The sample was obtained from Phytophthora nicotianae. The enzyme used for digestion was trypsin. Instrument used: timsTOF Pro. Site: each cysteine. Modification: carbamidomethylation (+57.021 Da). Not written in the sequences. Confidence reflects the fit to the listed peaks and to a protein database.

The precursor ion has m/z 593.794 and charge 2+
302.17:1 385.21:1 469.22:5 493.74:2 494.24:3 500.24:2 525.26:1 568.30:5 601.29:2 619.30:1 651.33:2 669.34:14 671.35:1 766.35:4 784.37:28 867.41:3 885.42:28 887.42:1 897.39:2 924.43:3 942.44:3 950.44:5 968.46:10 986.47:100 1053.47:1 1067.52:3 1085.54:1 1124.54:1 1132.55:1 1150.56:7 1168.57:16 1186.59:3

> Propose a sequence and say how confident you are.
* TVTTDTVYMR, 0.99

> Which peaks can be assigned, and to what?
302.17: b3, 385.21: b4-H2O, 469.22: y3, 493.74: y8 2+, 500.24: b5-H2O, 568.30: y4, 601.29: b6-H2O, 619.30: b6, 651.33: y5-H2O, 669.34: y5, 784.37: y6, 867.41: y7-H2O, 885.42: y7, 968.46: y8-H2O, 986.47: y8, 1067.52: y9-H2O, 1085.54: y9, 1186.59: p